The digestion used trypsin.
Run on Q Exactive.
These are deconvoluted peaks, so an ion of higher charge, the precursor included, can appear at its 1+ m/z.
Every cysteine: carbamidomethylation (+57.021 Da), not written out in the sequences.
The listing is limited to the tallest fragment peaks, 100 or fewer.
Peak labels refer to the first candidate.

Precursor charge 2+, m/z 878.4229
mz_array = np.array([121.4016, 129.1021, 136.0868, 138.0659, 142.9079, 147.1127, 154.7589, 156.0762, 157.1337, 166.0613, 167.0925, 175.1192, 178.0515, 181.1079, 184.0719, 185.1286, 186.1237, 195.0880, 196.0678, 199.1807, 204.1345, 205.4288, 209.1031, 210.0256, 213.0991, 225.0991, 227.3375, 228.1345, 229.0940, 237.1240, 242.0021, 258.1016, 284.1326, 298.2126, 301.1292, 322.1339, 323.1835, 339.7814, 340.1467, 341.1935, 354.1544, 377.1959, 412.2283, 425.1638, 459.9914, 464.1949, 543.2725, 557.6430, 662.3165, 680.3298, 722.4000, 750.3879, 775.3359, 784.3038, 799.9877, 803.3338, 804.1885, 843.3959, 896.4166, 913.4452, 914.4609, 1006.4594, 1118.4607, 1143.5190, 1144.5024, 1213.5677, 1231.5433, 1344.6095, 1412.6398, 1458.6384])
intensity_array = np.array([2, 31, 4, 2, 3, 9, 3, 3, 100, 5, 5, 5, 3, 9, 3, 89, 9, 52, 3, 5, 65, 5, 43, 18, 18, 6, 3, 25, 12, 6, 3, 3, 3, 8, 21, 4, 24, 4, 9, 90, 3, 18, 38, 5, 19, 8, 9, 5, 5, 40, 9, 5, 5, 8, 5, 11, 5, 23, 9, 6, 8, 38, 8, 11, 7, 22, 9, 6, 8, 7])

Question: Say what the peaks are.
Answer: [(157.1337, "a2"), (341.1935, "y3"), (185.1286, "b2"), (204.1345, "y2"), (195.0880, "internal HG"), (209.1031, "internal AH"), (680.3298, "y6"), (412.2283, "y4"), (1006.4594, "y8"), (129.1021, "y1-H2O"), (228.1345, "internal LN"), (323.1835, "y3-H2O"), (843.3959, "y7"), (1213.5677, "b10"), (301.1292, "internal HY"), (229.0940, "internal NN"), (1143.5190, "y9"), (543.2725, "y5"), (896.4166, "b8-NH3"), (722.4000, "a7"), (340.1467, "internal HMA"), (147.1127, "y1"), (181.1079, "internal AH-CO"), (186.1237, "y2-H2O"), (298.2126, "b3"), (464.1949, "internal HYY"), (1458.6384, "y12"), (913.4452, "b8"), (1344.6095, "b11"), (225.0991, "internal SH"), (750.3879, "b7"), (167.0925, "internal HG-CO")]

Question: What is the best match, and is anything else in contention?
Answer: ALLNNSHYYHMAHGK (0.99)

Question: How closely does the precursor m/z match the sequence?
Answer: The calculated m/z is 878.4228, so the error is +0.1 ppm.

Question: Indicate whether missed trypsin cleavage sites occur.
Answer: No.

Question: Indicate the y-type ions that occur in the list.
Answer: y1, y2, y3, y4, y5, y6, y7, y8, y9 and y12.

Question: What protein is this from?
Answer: Dihydrolipoyl dehydrogenase, mitochondrial (Dld, O08749), residues 90 to 104.